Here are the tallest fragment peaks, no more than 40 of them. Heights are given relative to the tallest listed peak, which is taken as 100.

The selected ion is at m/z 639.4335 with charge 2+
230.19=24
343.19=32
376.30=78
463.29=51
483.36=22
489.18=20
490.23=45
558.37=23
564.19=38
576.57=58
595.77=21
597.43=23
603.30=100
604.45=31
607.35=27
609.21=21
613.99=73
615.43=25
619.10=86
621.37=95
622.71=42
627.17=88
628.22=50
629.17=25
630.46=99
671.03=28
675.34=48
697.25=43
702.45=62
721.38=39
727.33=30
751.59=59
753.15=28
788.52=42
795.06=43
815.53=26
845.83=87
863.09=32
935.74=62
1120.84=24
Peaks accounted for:
603.30 b3+
630.46 p-H2O++
376.30 y1+
935.74 y6+
702.45 b4+
576.57 y3+
463.29 y2+
675.34 y4+
490.23 b2+
788.52 y5+
343.19 b1+
604.45 b3+ M+1
815.53 b5+
558.37 y3-H2O+
Sequence: [TMT6plex]-IFLVISK[TMT6plex] (99%)
PTMs: a TMT 6/10/11-plex tag on the N-terminus and a TMT 6/10/11-plex tag on K7
Chemical formula: C57[13C]8H110N10[15N]2O13
Calculated mass: 1276.8524 Da
Bonds covered: 6 of 6
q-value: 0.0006
Protein: RNA-binding protein 45 (RBM45, Q8IUH3)
Residues: 28-34
Species: Homo sapiens
Observed mass: 1276.852 Da
Order not shown by the fragments: none

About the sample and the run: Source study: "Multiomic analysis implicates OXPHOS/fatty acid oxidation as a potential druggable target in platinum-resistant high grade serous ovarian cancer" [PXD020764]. Organism(s): Homo sapiens. Recorded for this sample: material: cells; health: high grade serous ovarian cancer; extract: acetyl-lysine peptide enrichment (acetylome); multiplexed conditions: cell line pairs (platinum-sensitive and resistant), carboplatin 8 h, 24 h or vehicle, plus bridge channel. Proteins were subjected to digestion with trypsin. For these measurements the instrument was Orbitrap Fusion and fragmentation was done by CID. The fragment scans are low resolution (about ±0.5 m/z).